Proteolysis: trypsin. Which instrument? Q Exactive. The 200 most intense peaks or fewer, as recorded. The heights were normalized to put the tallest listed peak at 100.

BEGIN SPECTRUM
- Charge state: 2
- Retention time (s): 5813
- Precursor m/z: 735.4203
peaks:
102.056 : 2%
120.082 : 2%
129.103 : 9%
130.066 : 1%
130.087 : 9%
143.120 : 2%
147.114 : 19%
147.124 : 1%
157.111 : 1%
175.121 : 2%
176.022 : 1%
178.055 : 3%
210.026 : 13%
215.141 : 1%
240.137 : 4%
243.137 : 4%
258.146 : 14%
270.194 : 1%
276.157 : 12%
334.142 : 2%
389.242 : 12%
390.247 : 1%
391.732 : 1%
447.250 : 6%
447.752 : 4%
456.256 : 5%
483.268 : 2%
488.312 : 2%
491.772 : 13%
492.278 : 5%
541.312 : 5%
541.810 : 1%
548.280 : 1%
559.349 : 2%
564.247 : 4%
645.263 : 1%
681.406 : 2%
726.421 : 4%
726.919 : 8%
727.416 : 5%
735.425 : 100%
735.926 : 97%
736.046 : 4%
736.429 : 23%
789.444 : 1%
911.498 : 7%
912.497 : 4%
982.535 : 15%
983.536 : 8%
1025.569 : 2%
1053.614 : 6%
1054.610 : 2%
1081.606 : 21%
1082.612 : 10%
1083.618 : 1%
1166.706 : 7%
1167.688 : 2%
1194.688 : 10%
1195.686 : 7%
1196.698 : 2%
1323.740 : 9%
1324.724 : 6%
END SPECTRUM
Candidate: RLPNSITEAVLEK
How sure: 0.70
Not ruled out: RIPNSITEAVLEK - 0.30
Leucine and isoleucine cannot be told apart here.
Neutral mass: 1468.826 Da
Peak assignments (top candidate): 735.425 precursor^2, 735.926 precursor^2+i, 736.429 precursor^2+2i, 1081.606 b10, 147.114 y1, 982.535 b9, 258.146 y2-18, 491.772 b9^2, 389.242 y3, 276.157 y2, 1194.688 b11, 1082.612 b10+i, 130.087 y1-17, 129.103 y1-18, 1323.740 b12, 983.536 b9+i, 911.498 b8, 1195.686 b11+i, 447.250 b8-18^2, 1053.614 a10, 456.256 b8^2, 541.312 b10^2, 492.278 b9^2+i, 912.497 b8+i, 726.421 precursor-18^2, 243.137 LE internal, 447.752 b8-18^2+i, 102.056 imm E, 1054.610 a10+i, 488.312 y4, 559.349 y5, 1196.698 b11+2i, 681.406 b6, 270.194 b2, 390.247 y3+i, 789.444 y7, 215.141 IT internal, 1083.618 b10+2i, 391.732 b7^2, 541.810 b10^2+i